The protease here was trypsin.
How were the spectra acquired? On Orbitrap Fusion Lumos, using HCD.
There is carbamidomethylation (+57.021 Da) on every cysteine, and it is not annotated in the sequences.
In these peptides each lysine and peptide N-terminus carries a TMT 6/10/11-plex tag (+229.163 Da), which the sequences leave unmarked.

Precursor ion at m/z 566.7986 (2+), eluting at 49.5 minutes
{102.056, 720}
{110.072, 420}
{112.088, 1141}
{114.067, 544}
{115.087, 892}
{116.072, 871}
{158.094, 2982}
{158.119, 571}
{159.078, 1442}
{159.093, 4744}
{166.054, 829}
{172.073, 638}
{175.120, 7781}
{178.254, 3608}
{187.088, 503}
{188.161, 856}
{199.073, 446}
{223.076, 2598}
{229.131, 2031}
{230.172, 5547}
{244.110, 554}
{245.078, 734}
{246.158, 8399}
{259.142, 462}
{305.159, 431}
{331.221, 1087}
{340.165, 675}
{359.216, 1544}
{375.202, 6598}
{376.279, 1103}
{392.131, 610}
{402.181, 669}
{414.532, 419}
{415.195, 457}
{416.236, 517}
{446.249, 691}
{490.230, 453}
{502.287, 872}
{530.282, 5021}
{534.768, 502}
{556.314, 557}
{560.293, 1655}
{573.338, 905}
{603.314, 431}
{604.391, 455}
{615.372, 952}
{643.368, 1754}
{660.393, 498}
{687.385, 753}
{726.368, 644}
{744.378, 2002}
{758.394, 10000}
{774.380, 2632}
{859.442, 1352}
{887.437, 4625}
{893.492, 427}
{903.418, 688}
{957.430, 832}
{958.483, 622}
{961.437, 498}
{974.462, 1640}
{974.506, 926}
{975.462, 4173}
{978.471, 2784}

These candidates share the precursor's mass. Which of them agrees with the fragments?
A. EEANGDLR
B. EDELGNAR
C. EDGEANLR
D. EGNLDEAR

Answer: D
Matched b and y ion counts: 4 for A, 6 for B, 4 for C and 13 for D.

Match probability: 99%
Annotated peaks: y1 175.120 | y2 246.158 | y3 375.202 | y4 490.230 | y5 603.314 | y7 774.380 | b1 359.216 | b2 416.236 | b3 530.282 | b4 643.368 | b5 758.394 | b6 887.437 | b7 958.483 | y1-NH3 158.094 | y2-NH3 229.131 | a1 331.221 | a3 502.287 | a4 615.372 | a6 859.442 | int GN 172.073 | int DE 245.078 | E immonium 102.056 | R-NH3 immonium 112.088 | tag ion 230.172